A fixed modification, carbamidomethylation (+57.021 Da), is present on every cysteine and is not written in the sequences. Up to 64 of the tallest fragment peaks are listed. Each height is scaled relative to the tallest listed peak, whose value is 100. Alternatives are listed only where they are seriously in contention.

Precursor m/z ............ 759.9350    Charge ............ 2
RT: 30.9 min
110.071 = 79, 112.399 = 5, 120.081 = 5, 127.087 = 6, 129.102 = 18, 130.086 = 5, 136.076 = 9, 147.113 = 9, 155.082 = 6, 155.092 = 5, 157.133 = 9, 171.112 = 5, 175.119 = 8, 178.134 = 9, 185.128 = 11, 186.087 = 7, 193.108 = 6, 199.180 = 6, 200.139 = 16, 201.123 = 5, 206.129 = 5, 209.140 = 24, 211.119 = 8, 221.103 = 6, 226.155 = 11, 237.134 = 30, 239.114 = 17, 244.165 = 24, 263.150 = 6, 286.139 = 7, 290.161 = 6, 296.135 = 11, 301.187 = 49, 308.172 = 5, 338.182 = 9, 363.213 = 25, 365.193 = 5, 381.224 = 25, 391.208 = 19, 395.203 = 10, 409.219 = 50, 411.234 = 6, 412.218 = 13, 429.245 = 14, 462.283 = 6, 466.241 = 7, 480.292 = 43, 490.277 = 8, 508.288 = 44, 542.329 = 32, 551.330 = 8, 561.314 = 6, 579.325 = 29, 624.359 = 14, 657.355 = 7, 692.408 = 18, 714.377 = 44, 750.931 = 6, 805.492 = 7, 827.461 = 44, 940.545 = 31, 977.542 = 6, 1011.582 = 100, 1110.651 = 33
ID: LGTHVAILGDLQGPK [near certain, 99%]
PTMs: none
Calculated mass: 1517.8566 Da
Bonds covered: 13 of 14
Protein match: Pyruvate kinase (pykA, B6ERK0)
Taxon: Aliivibrio salmonicida
Order not fixed by the main ion series: L1-G2
Identified fragments: imm. H (110.071); int GP-CO (127.087); y1-H2O (129.102); y1-NH3 (130.086); y1 (147.113); int GP (155.082); int AI-CO (157.133); b2 (171.112); int AI (185.128); int QG (186.087); int HV-CO (209.140); int TH-CO (211.119); int TH-H2O (221.103); y2-H2O (226.155); int HV (237.134); int TH (239.114); y2 (244.165); int LGD (286.139); int GTH (296.135); y3 (301.187); int HVA (308.172); int THV (338.182); a4 (381.224); b4-H2O (391.208); int GTHV (395.203); b4 (409.219); y4-H2O (411.234); y4-NH3 (412.218); y4 (429.245); a5 (480.292); b5-H2O (490.277); b5 (508.288); y5 (542.329); a6 (551.330); b6-H2O (561.314); b6 (579.325); y12++ (624.359); y6 (657.355); b7 (692.408); y7 (714.377); precursor-H2O++ (750.931); b8 (805.492); y8 (827.461); y9 (940.545); b10 (977.542); y10 (1011.582); y11 (1110.651)

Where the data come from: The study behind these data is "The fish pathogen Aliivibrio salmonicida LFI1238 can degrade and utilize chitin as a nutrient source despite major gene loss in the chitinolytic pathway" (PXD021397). Sample origin: Aliivibrio salmonicida LFI1238. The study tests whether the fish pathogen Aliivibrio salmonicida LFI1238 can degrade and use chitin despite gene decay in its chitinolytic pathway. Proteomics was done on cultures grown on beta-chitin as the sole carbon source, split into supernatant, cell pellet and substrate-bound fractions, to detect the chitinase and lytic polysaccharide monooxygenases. Sample details: strain: LFI1238; medium: minimal medium with 1% beta-chitin as sole carbon source; time: mid-exponential phase. Digestion was done with trypsin. Instrument = Q Exactive; fragmentation = HCD.